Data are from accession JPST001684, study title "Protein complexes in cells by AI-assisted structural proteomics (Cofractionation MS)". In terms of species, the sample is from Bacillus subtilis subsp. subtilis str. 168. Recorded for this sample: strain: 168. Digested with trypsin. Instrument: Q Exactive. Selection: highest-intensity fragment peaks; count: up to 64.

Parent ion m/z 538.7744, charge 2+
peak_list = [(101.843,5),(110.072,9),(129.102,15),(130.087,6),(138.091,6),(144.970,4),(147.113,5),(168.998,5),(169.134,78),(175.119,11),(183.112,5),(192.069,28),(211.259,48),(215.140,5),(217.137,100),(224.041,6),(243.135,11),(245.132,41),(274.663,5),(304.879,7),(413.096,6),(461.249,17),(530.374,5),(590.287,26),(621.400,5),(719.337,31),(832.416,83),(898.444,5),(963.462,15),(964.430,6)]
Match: IMLEEQSAR - 99%
Modified residues: none
Elemental formula: C44H77N13O16S
Backbone bonds with an ion: 6 of 8
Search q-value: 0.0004
Protein match: Nuclease SbcCD subunit C (sbcC, O06714)
Protein positions: 587-595
Observed mass: 1075.534 Da
Order not shown by the fragments: Q6-A8
Annotated peaks: 175.119 y1; 215.140 internal LE-CO; 217.137 a2; 243.135 internal LE; 245.132 b2; 461.249 y4; 590.287 y5; 719.337 y6; 832.416 y7; 963.462 y8